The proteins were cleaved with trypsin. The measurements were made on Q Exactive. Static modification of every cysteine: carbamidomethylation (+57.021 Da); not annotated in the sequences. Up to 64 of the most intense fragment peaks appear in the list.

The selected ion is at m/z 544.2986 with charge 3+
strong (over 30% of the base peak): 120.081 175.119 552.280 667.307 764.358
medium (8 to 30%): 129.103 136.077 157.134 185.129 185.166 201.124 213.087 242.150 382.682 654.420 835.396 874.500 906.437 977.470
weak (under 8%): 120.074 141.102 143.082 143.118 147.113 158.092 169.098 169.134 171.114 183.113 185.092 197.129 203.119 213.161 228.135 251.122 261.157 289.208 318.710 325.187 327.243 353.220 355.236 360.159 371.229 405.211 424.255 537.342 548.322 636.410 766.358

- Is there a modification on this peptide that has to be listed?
  No modification to report.

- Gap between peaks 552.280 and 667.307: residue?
  The distance between the peaks is 115.027, which fits the residue mass of aspartate (D), 115.027.

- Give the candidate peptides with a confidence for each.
  LAGLVTVAAAPDFTER
ID confidence: very strong, 99%
Lower-ranked matches: none

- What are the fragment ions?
  y1 175.12; y3 405.21; y4 552.28; y5 667.31; y6 764.36; y6^2 382.68; y7 835.40; y8 906.44; y9 977.47; b2 185.13; b3 242.15; b4 355.24; b7 654.42; y1-NH3 158.09; b6-H2O 537.34; b7-H2O 636.41; a2 157.13; internal AP-CO 141.10; internal AA 143.08; internal GL-CO 143.12; internal AP 169.10; internal GL 171.11; internal VT-H2O 183.11; internal PD-CO 185.09; internal LV-CO 185.17; internal VT 201.12; internal PD 213.09; internal LV 213.16; internal PDF 360.16; internal GLVT 371.23; imm(F) 120.08